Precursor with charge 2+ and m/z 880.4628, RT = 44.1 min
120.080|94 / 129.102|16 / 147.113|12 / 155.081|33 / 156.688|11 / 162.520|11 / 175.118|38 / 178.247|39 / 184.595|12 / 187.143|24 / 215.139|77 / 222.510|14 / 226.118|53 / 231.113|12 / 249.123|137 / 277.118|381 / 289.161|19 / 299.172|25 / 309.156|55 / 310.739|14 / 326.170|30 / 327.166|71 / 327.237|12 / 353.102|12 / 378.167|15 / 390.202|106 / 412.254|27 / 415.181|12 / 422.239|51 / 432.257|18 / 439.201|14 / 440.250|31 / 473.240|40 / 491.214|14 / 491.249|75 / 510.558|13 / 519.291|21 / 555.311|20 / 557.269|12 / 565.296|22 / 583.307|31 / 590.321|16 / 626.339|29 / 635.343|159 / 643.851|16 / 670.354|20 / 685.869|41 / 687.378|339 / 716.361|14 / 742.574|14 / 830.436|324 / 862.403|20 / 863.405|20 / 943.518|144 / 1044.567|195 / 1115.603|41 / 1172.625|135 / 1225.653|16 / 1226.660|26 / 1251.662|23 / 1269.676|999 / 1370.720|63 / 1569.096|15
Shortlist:
1. FELTPGATIE(+14.02)PASGTVR - 0.90
Formula: C78H126N20O26
Error: -2.4 ppm
Explained intensity: 86%
Cleavages seen: 13 of 16
Labelled peaks: 120.080 imm(F), 155.081 int(PG), 175.118 y1, 187.143 int(LT-28), 215.139 int(LT), 226.118 int(PGA), 249.123 a2, 277.118 b2, 327.166 int(TPGA), 390.202 b3, 432.257 y4, 440.250 int(PGATI), 473.240 b4-18, 491.249 b4, 519.291 y5, 583.307 int(PGATIE(+14.02)), 590.321 y6, 626.339 y13-18(2+), 635.343 y13(2+), 670.354 y7-17, 685.869 y14(2+), 687.378 y7, 716.361 b7, 830.436 y8, 943.518 y9, 1044.567 y10, 1115.603 y11, 1172.625 y12, 1251.662 y13-18, 1269.676 y13, 1370.720 y14

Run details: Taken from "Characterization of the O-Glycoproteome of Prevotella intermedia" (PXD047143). This one is from Prevotella intermedia ATCC 25611 = DSM 20706. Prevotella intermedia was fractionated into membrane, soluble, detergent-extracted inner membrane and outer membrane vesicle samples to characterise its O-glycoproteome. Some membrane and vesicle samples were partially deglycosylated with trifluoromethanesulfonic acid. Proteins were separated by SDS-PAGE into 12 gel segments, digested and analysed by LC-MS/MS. Proteins were digested with trypsin. Instrument: Orbitrap Fusion Lumos.